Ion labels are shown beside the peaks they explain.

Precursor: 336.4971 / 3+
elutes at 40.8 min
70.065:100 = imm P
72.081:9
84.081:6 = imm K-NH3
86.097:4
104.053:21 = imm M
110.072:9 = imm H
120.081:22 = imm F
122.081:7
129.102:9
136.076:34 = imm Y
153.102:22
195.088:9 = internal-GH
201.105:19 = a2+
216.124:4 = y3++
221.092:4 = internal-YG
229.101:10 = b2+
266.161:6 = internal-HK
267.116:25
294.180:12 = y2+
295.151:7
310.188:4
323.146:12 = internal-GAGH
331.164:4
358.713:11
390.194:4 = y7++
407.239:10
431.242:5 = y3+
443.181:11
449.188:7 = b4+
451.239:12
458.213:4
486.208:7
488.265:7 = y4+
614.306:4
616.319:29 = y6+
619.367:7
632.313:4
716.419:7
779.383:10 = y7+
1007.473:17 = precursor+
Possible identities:
1) PMYGAGHKF (firm, 99%)
Modifications: none; Molecular formula: C47H66N12O11S; Calculated mass: 1006.4695 Da; Precursor mass error: -0.0 ppm; Backbone bonds with an ion: 6 of 8; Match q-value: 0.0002; Measured neutral mass: 1006.469 Da

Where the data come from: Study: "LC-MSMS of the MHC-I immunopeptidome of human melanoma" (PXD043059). The biological material was derived from Homo sapiens. Sample details: extract: MHC class I immunoprecipitated peptides. Peptides analyzed as is, no protease digest. Measured on orbitrap.